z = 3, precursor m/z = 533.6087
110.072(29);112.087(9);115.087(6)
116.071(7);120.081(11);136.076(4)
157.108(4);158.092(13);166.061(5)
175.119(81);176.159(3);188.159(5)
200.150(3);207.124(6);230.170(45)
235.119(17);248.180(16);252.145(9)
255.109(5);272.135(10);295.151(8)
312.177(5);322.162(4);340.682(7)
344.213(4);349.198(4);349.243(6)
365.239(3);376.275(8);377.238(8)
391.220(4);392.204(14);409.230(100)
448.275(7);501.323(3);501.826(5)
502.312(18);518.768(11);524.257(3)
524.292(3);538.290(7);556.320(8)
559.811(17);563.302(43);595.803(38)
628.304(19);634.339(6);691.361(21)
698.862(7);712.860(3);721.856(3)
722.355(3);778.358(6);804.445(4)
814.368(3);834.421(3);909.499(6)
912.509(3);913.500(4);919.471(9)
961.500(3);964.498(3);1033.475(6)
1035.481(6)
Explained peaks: 175.119 (y1+ +R) | 312.177 (y2+ +H) | 409.230 (y3+ +P) | 524.257 (y4+ +D) | 340.682 (y5++ +R) | 518.768 (y9++) | 377.238 (b1+ +[TMT6plex]-F) | 448.275 (b2+ +A) | 563.302 (b3+ +D) | 634.339 (b4+ +A) | 691.361 (b5+ +G) | 804.445 (b6+ +L) | 919.471 (b7+ +D) | 538.290 (b8++ +R) | 595.803 (b9++ +D) | 712.860 (b11++ +PH) | 157.108 (y1-H2O+) | 158.092 (y1-NH3+) | 295.151 (y2-NH3+) | 391.220 (y3-H2O+) | 392.204 (y3-NH3+) | 778.358 (y6-NH3+) | 349.243 (a1+) | 207.124 (internal-PH-CO) | 235.119 (internal-PH) | 272.135 (internal-DR) | 110.072 (Imm-H) | 112.087 (Imm-R-NH3) | 120.081 (Imm-F) | 230.170 (whole tag)
Call: [TMT6plex]-FADAGLDRDPHR [very high]
PTMs: a TMT 6/10/11-plex tag on the N-terminus
Calculated mass: 1597.8164 Da
Error: -7.6 ppm
Bond coverage: 11 of 11
Order not shown by the fragments: none

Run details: In terms of species, the sample is from Equus caballus. Sample conditions: strain: Warmblood; material: gluteus medius muscle; mixed groups: myofibrillar myopathy and control horses in one TMT10 set; extract: RIPA buffer protein extract, tryptic peptides. The peptides come from proteins digested with trypsin. For these measurements the instrument was Q Exactive HF.